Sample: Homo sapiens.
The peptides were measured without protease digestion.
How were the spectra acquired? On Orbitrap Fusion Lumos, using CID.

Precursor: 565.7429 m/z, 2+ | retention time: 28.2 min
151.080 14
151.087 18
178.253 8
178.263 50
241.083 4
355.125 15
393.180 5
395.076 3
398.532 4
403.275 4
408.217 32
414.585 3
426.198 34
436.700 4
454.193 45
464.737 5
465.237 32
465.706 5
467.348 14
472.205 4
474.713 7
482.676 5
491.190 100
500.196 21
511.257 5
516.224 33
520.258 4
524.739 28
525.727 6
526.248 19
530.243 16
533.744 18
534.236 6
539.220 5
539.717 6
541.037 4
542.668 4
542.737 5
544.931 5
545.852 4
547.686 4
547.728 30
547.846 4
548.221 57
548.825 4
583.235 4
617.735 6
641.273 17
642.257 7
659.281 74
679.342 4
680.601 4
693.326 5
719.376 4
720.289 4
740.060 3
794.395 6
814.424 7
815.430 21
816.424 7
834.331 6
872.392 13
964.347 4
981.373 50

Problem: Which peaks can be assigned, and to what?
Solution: 241.083 b(2)-H2O; 355.125 b(3)-H2O; 393.180 y(3); 436.700 y(7)++; 454.193 b(4)-H2O; 472.205 b(4); 491.190 b(8)-H2O++; 500.196 b(8)++; 530.243 y(4); 533.744 prec-CH4SO++; 583.235 b(5)-H2O; 641.273 y(5)-H2O; 642.257 y(5)-NH3; 659.281 y(5); 720.289 b(6)-H2O; 834.331 b(7)-H2O; 872.392 y(7); 981.373 b(8)-H2O

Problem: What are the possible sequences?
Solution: EENVEHNM[Oxidation]I - 99%

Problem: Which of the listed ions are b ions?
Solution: b4 and b8.

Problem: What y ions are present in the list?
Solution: y3, y4, y5 and y7.

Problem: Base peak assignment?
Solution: The signal at m/z 491.190 corresponds to b(8)-H2O++, namely the first 8 residues (EENVEHNM), charge 2+ after loss of water.

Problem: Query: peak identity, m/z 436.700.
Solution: Ion: y(7)++. m/z: 436.700. Corresponds to the last 7 residues (NVEHNMI), charge 2+.